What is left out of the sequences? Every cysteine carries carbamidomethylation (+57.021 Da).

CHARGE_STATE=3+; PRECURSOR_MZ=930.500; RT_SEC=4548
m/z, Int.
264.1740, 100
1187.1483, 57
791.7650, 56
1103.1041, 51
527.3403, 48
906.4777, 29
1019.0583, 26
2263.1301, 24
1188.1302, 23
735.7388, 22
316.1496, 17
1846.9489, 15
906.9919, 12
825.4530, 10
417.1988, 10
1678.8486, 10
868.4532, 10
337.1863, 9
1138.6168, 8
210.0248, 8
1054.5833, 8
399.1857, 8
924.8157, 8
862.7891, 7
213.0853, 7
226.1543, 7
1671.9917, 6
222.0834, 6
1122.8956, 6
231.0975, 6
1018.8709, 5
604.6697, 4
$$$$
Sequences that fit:
1. SVETPAPAPKPPQVVTTTTTGSDPRVR (90%)
PTMs: none; Molecular formula: C120H201N35O41; Monoisotopic mass: 2788.4719 Da; Matched intensity: 69%; Backbone bonds with an ion: 8 of 26; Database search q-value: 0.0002; Order not fixed by the main ion series: S1-E3, P9-K10, P11-D23, P24-R27
Assignments: 213.09 internal-DP, 226.15 internal-PK, 231.10 internal-ET, 264.17 y4^2+, 316.15 b3, 337.19 internal-PAPA, 399.19 b4-H2O, 417.20 b4, 527.34 y4, 825.45 y24^3+, 906.48 y17^2+, 924.82 p-NH3^3+, 1019.06 y19^2+, 1054.58 y20^2+, 1103.10 y21^2+, 1138.62 y22^2+, 1187.15 y23^2+, 2263.13 b23

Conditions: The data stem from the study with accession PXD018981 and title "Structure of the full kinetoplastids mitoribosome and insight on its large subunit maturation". Species listed for the study: Leishmania tarentolae and Trypanosoma cruzi cruzi. Digest: trypsin. MS/MS acquired on Q Exactive.